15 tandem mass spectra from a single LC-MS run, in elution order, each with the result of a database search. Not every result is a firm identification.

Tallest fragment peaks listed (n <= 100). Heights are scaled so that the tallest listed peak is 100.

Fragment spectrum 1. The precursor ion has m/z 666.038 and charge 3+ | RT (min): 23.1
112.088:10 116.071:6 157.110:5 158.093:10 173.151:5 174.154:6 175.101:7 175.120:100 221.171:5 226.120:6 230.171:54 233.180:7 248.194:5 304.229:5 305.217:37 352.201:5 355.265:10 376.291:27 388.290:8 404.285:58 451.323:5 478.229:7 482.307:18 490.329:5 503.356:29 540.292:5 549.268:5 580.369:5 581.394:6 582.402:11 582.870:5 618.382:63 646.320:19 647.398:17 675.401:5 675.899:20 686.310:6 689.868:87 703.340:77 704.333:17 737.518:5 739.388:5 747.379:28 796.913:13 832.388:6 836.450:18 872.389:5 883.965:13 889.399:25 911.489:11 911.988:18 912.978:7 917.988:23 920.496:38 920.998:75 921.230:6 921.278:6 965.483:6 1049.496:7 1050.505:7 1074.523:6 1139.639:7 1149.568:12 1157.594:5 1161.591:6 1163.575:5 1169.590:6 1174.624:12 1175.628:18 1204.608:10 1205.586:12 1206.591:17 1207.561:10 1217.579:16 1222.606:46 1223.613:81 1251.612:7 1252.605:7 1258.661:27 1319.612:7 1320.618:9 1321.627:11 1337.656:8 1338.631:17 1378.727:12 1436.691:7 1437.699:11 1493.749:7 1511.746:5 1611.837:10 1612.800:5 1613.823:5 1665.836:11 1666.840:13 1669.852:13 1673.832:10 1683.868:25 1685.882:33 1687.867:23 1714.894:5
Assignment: unassigned

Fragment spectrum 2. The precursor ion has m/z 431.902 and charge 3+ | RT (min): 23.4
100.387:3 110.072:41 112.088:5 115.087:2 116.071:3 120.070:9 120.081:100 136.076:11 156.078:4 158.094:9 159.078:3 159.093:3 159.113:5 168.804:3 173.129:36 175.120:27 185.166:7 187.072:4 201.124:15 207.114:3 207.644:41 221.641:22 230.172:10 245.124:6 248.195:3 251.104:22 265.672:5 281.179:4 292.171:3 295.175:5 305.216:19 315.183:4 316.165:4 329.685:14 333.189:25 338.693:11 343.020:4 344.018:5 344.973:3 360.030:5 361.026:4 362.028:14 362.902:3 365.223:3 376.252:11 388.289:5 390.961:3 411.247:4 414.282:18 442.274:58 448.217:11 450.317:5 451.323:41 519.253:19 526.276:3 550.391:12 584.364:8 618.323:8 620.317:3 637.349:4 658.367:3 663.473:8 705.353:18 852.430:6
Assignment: (+304.21)-HFSVADASR - 0.95
Modified residues: a TMTpro tag on the N-terminus
Explained intensity: 56%
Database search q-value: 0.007
Fragment ions: 175.12 = y1; 333.19 = y3; 448.22 = y4; 519.25 = y5; 618.32 = y6; 705.35 = y7; 852.43 = y8; 442.27 = b1; 221.64 = b1^2; 295.18 = b2^2; 338.69 = b3^2; 158.09 = y1-NH3; 245.12 = y2-NH3; 316.17 = y3-NH3; 658.37 = b3-H2O; 329.69 = b3-H2O^2; 414.28 = a1; 159.08 = internal-AS; 187.07 = internal-AD; 110.07 = H immonium; 112.09 = R-NH3 immonium; 120.08 = F immonium; 305.22 = tag ion

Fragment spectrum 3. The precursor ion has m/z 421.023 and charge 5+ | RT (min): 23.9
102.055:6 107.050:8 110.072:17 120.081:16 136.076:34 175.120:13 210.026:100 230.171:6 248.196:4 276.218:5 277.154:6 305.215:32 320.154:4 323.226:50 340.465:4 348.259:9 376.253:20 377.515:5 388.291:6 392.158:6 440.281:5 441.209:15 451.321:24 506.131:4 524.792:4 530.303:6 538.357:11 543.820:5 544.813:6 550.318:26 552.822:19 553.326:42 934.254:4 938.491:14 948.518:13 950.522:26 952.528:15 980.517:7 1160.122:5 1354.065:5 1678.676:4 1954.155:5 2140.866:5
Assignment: no confident match

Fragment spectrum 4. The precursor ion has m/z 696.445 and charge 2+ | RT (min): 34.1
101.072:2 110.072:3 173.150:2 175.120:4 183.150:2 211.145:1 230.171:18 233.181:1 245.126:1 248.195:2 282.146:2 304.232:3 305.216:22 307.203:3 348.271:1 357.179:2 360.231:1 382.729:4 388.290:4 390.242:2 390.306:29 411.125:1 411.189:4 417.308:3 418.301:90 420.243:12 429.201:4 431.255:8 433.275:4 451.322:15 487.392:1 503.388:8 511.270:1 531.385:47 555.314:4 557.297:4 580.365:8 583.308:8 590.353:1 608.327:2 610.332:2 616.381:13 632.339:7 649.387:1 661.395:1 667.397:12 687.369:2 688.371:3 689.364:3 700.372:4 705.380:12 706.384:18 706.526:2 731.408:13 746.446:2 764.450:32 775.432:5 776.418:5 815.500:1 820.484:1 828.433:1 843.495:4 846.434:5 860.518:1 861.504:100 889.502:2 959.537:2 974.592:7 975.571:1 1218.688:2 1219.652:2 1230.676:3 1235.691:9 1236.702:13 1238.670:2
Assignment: (+304.21)-LLPPSEK(+304.21) - 0.90
Modified residues: a TMTpro tag on the N-terminus and a TMTpro tag on K7
Explained intensity: 63%
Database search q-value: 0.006
Fragment ions: 451.32 = y1; 580.37 = y2; 667.40 = y3; 764.45 = y4; 382.73 = y4^2; 861.50 = y5; 431.26 = y5^2; 974.59 = y6; 418.30 = b1; 531.39 = b2; 649.39 = y3-H2O; 746.45 = y4-H2O; 843.50 = y5-H2O; 390.31 = a1; 503.39 = a2; 183.15 = internal-LP-CO; 211.15 = internal-LP; 282.15 = internal-PPS; 411.19 = internal-PPSE; 305.22 = tag ion

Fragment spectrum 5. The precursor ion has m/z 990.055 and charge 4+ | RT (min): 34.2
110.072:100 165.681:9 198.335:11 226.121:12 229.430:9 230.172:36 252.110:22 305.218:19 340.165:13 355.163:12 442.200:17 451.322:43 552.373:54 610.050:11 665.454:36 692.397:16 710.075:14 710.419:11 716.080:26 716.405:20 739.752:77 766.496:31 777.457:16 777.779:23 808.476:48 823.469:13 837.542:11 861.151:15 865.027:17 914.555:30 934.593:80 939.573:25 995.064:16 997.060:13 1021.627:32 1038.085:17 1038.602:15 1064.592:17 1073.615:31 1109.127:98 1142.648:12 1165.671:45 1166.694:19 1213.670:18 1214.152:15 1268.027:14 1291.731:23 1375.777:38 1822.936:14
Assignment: none found
A peptide near this m/z would explain some peaks: (+304.21)-SK(+304.21)DK(+304.21)EDLVC(+57.02)SAALHNPQESPATLTK(+304.21)/4 at m/z 989.81, with 451.32 = y1; 665.45 = y3; 766.50 = y4; 837.54 = y5; 934.59 = y6; 939.57 = b3; 1021.63 = y7; 1375.78 = y10

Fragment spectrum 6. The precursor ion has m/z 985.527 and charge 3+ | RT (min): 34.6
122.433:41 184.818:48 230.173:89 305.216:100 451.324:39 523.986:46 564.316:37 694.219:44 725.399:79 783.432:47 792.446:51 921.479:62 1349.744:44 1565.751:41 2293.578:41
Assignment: unknown

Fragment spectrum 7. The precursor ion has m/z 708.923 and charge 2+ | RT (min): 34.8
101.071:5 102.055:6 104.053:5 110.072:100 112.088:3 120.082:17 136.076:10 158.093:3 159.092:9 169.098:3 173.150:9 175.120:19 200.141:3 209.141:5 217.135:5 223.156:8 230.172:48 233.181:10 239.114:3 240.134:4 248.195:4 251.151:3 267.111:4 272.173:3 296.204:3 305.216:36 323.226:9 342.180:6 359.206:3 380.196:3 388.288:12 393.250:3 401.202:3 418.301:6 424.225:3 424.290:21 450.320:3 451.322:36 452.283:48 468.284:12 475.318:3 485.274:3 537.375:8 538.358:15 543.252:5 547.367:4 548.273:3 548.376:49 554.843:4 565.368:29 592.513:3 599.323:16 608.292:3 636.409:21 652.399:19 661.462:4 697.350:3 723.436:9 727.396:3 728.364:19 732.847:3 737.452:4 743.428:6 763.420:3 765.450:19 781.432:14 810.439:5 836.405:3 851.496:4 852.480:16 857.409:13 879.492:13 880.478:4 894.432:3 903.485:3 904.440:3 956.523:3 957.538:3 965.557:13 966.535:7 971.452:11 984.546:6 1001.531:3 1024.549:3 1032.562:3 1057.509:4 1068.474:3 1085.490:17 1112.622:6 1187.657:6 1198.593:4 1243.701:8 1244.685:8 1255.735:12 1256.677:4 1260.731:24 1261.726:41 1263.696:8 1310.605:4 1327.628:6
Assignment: (+304.21)-FLAENSK(+304.21) - 0.85
Modified residues: a TMTpro tag on the N-terminus and a TMTpro tag on K7
Explained intensity: 34%
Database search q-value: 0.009
Fragment ions: 451.32 = y1; 538.36 = y2; 652.40 = y3; 781.43 = y4; 852.48 = y5; 965.56 = y6; 452.28 = b1; 565.37 = b2; 636.41 = b3; 765.45 = b4; 879.49 = b5; 966.54 = b6; 763.42 = y4-H2O; 547.37 = b2-H2O; 424.29 = a1; 537.38 = a2; 737.45 = a4; 851.50 = a5; 102.06 = E immonium; 120.08 = F immonium; 305.22 = tag ion
Probably mixed in: (+304.21)-YMEENNLEHIPK(+304.21)/3 at m/z 709.05, with 548.38 = y2; 599.32 = b2; 661.46 = y3; 728.36 = b3; 857.41 = b4; 971.45 = b5; 1085.49 = b6; 1327.63 = b8

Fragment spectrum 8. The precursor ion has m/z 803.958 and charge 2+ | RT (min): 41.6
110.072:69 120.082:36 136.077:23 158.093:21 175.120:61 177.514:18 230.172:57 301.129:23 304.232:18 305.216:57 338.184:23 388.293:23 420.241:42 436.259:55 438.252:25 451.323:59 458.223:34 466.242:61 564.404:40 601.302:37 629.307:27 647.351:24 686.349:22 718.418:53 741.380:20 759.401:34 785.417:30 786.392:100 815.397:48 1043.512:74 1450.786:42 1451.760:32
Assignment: (+304.21)-MYSEIDIK(+304.21) - 0.80
Fragment ions: 451.32 = y1; 564.40 = y2; 436.26 = b1; 686.35 = b3; 815.40 = b4; 1043.51 = b6; 136.08 = Y immonium; 305.22 = tag ion

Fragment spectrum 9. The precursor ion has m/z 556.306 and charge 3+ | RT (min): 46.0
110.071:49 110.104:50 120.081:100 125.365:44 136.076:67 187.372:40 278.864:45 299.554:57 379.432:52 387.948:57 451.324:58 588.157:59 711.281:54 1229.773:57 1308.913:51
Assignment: no confident match

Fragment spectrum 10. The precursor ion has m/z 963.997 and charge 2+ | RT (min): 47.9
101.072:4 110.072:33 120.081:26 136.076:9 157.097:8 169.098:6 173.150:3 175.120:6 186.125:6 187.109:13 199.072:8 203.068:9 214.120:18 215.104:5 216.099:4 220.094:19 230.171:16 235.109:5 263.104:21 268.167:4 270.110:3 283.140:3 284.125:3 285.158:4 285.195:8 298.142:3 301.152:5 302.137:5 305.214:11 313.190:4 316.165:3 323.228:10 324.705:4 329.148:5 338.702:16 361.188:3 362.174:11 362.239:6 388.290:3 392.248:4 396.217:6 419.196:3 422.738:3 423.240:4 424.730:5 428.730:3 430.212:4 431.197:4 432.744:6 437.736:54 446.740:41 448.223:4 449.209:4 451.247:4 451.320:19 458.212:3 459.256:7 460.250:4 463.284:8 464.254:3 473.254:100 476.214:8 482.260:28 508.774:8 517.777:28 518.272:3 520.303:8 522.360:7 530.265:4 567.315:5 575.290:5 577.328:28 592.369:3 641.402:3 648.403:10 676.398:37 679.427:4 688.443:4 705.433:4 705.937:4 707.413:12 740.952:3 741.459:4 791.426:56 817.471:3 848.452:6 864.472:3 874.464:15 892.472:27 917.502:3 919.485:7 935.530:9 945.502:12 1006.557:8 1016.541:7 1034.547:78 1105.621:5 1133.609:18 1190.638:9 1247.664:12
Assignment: unknown

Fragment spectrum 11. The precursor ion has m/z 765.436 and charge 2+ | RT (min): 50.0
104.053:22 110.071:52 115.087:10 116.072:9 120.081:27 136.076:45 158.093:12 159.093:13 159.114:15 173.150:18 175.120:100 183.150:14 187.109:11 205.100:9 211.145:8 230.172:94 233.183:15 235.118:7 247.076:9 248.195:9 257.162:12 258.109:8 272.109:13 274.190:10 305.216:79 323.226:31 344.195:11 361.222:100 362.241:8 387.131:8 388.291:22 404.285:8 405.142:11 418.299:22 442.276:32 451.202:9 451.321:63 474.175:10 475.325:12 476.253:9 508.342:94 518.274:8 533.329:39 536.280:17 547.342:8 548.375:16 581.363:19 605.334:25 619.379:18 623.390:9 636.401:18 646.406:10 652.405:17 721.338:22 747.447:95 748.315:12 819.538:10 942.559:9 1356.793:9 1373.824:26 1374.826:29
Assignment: unassigned

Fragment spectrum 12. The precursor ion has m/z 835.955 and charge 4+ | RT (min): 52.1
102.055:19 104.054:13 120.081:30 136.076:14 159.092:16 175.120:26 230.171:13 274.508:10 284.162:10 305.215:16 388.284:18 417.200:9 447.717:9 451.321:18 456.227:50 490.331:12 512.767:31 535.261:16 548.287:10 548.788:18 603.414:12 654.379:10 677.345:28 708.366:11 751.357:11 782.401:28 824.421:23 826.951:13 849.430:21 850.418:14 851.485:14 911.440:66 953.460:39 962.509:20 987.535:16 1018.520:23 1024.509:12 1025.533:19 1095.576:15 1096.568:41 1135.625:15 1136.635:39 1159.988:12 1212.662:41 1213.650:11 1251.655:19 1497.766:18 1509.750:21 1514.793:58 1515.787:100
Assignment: no reliable match

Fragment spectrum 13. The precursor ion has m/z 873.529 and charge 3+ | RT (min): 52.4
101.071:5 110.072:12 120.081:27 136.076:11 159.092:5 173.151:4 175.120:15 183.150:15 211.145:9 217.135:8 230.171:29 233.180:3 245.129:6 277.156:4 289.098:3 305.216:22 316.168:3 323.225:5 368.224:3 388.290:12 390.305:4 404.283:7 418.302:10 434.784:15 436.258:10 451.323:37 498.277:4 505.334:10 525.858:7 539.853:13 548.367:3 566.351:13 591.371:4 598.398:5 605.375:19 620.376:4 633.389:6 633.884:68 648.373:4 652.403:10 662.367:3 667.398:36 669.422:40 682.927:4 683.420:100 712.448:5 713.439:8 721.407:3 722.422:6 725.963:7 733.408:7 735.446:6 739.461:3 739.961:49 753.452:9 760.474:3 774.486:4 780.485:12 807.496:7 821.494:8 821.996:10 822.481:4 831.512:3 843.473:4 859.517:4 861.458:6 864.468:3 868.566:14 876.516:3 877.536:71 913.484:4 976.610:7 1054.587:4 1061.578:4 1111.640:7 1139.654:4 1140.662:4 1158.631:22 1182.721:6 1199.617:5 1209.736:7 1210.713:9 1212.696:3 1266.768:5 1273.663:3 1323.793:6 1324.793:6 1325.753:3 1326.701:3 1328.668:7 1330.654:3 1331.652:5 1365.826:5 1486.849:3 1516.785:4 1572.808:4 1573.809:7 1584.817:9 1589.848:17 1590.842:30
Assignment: no confident match

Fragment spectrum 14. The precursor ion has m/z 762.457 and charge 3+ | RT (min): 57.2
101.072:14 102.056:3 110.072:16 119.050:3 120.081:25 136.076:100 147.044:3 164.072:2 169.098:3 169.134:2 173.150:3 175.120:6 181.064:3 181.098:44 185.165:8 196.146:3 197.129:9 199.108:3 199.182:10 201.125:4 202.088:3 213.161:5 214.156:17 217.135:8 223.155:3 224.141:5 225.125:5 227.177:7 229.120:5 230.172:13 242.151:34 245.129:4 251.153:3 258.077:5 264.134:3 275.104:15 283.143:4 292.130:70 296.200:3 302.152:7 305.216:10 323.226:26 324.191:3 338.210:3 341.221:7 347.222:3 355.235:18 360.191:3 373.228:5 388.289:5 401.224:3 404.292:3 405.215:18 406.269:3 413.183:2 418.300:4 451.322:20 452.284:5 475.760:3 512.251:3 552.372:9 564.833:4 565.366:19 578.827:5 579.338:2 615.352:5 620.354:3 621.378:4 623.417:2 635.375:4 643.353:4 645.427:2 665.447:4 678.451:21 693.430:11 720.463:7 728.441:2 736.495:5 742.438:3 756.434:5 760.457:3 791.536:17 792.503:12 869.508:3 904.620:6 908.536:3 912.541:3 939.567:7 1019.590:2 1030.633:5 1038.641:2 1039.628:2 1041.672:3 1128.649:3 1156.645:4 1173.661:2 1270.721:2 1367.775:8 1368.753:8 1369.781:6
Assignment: unidentified

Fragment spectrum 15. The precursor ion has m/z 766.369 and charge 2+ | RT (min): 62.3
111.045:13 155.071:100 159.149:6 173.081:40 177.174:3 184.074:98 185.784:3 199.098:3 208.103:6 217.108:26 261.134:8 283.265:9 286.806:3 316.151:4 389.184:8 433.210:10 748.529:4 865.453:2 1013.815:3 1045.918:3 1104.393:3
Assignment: no confident match

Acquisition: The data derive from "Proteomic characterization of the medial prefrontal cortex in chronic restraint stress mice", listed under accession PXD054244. The sample analysed here came from Mus musculus. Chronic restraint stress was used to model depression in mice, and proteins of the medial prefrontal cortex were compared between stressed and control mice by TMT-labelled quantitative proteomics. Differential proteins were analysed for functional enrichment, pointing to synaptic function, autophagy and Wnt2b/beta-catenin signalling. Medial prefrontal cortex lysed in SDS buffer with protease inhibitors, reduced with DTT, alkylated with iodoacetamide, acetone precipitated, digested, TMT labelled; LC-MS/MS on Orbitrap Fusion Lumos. Recorded for this sample: material: medial prefrontal cortex. Cleaved with trypsin. Instrument for these spectra: Orbitrap Fusion Lumos.